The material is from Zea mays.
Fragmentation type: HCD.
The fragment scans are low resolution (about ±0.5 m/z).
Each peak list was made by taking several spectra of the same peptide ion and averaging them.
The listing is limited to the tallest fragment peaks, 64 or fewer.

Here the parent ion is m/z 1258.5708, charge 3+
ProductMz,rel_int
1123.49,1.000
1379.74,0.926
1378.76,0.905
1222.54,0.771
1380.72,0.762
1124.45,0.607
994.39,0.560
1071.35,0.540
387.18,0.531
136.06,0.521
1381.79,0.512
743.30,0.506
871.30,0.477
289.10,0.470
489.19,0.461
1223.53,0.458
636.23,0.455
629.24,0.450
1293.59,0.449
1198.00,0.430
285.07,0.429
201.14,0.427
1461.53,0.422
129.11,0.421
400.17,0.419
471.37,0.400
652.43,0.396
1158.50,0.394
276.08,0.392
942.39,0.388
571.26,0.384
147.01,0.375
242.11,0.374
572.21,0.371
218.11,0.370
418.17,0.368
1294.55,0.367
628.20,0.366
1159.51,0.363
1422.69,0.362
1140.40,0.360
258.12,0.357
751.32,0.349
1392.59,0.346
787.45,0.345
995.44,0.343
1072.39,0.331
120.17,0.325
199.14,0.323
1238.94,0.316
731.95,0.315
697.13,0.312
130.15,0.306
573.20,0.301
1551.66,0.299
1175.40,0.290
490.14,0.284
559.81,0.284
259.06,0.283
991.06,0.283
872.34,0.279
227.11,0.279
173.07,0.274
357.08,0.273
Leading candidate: HFDEVDQAESYASLLQFQ[Deamidated]LEEAVENEDFAEAAK
Confidence in the match: toss-up
Other candidates: HFDEVDQAESYASLLQ[Deamidated]FQLEEAVENEDFAEAAK - long shot; HFDEVDQAESYASLLQFQLEEAVEN[Deamidated]EDFAEAAK - long shot
Explained peaks for the leading candidate:
mz,ion
147.01,y1
218.11,y2
289.10,y3
418.17,y4
489.19,y5
636.23,y6
751.32,y7
994.39,y9
1123.49,y10
1222.54,y11
1293.59,y12
1422.69,y13
1551.66,y14
285.07,b2
400.17,b3
628.20,b5
743.30,b6
871.30,b7
942.39,b8
1071.35,b9
1158.50,b10
1392.59,b12
991.06,b17^2
1140.40,b10-18
1461.53,b13-18
120.17,immonium F
136.06,immonium Y
872.34,b7 iso1
995.44,y9 iso1
1072.39,b9 iso1
1124.45,y10 iso1
1159.51,b10 iso1
1223.53,y11 iso1
1294.55,y12 iso1